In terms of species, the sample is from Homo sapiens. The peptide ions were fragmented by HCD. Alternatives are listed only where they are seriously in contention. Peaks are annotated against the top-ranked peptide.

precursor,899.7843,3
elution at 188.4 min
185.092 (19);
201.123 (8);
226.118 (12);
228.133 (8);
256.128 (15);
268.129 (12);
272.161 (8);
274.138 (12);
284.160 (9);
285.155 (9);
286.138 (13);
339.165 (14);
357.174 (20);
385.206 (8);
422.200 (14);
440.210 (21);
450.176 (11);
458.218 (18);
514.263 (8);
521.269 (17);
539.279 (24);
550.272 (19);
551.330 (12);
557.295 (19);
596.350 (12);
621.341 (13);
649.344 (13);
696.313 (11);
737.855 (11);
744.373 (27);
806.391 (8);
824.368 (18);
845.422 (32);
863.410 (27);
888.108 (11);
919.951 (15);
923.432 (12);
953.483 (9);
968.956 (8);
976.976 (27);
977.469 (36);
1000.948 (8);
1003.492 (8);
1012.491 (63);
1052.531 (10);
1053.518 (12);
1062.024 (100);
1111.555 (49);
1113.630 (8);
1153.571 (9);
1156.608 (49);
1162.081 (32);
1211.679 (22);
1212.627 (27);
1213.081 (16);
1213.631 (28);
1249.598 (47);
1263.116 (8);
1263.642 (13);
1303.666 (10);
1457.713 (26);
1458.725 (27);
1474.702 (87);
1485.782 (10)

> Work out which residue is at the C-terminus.
It is arginine (R).

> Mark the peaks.
| m/z | ion |
|---|---|
| 450.176 | y3 |
| 696.313 | y5 |
| 824.368 | y6 |
| 923.432 | y7 |
| 1249.598 | y10 |
| 1474.702 | y12 |
| 737.855 | y12++ |
| 806.391 | y13++ |
| 863.410 | y15++ |
| 919.951 | y16++ |
| 976.976 | y17++ |
| 1012.491 | y18++ |
| 1062.024 | y19++ |
| 1111.555 | y20++ |
| 1162.081 | y21++ |
| 1212.627 | y22++ |
| 1263.116 | y23++ |
| 274.138 | b3 |
| 1003.492 | y18-H2O++ |
| 1053.518 | y19-NH3++ |
| 1153.571 | y21-NH3++ |
| 256.128 | b3-H2O |
| 357.174 | b4-H2O |
| 458.218 | b5-H2O |
| 557.295 | b6-H2O |
| 1303.666 | b14-NH3 |
| 201.123 | internal-TV |
| 226.118 | internal-PQ |
| 228.133 | internal-NL |
| 285.155 | internal-VAN |
| 977.469 | y17++ M+1 |

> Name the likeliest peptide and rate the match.
* TATTTVVANLGGHPQPTQVQFVC[Carbamidomethyl]DR (prob. 0.99)

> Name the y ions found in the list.
y3, y5, y6, y7, y10, y12, y13, y15, y16, y17, y18, y19, y20, y21, y22 and y23.

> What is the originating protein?
Host cell factor 1 (HCFC1, P51610), residues 1028 to 1052.